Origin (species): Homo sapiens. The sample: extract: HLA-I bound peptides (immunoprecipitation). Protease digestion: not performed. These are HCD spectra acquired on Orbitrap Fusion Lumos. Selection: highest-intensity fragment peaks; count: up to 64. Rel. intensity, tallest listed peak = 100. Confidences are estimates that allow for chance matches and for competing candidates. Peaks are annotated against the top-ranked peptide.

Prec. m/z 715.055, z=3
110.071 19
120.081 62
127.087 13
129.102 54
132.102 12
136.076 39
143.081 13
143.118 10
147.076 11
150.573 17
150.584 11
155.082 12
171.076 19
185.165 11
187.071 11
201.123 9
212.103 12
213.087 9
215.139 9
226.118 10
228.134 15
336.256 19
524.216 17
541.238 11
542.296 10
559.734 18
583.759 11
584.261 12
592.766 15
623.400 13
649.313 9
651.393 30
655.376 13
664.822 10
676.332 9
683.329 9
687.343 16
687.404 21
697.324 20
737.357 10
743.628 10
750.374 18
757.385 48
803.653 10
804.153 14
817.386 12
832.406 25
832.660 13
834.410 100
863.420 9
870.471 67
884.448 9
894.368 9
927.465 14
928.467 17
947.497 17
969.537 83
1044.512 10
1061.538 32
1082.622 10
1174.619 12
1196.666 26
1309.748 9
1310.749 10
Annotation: [(737.357, "y6"), (834.410, "y7 +P"), (947.497, "y8 +L"), (1061.538, "y9 +N"), (1174.619, "y10 +I"), (757.385, "b7"), (870.471, "b8 +L"), (969.537, "b9 +V"), (1082.622, "b10 +I"), (1196.666, "b11 +N"), (1309.748, "b12 +L"), (655.376, "b12++"), (817.386, "y7-NH3"), (1044.512, "y9-NH3"), (127.087, "b2-NH3++"), (201.123, "internal SI"), (212.103, "internal PN"), (228.134, "internal IN"), (541.238, "internal PNNNT"), (120.081, "immonium F"), (1310.749, "b12 13C")]
Likeliest peptide: IRDGSIDLVINLPNNNTKF
Assignment confidence: 90%
Other candidates: none
Modifications: none
Molecular formula: C94H155N27O30
Explained intensity: 47%
From protein: Carbamoyl-phosphate synthase [ammonia], mitochondrial (CPS1, P31327)
Location: 1427-1445
Taxon: Homo sapiens
Residues the ladder does not order: I1-D7, N14-F19